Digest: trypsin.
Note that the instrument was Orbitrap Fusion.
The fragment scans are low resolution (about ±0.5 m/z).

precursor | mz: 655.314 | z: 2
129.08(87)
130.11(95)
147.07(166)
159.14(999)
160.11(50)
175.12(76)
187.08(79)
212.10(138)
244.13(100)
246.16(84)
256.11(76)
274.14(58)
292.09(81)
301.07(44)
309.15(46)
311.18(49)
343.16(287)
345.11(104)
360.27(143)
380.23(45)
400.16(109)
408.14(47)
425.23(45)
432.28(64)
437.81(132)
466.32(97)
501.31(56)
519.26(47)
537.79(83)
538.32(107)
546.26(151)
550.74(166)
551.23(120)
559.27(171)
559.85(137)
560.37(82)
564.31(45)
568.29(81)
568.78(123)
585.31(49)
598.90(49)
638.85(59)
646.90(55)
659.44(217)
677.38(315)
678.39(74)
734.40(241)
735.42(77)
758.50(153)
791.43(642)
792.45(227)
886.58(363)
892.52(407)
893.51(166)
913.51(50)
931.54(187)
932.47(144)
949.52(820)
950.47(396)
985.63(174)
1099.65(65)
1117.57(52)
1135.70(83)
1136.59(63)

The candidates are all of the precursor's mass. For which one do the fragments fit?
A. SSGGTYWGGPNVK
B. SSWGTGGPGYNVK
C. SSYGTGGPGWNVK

(B)
The b and y ion matches total 7 for A, 12 for B and 9 for C.

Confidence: firm
Annotation: 129.08 is y1-H2O | 130.11 is y1-NH3 | 147.07 is a2 or y1 | 159.14 is imm. W | 175.12 is b2 | 246.16 is y2 | 343.16 is b3-H2O | 360.27 is y3 | 400.16 is b4-H2O | 437.81 is y9-H2O²⁺ | 466.32 is y10-H2O²⁺ | 501.31 is b5-H2O | 519.26 is b5 | 559.27 is y11-H2O²⁺ or b6-NH3 | 568.78 is y11²⁺ | 677.38 is y6 | 678.39 is y6+i | 734.40 is y7 | 735.42 is y7+i | 791.43 is y8 | 792.45 is y8+i | 892.52 is y9 | 893.51 is y9+i | 931.54 is y10-H2O | 949.52 is y10 | 1117.57 is y11-H2O | 1135.70 is y11 | 1136.59 is y11+i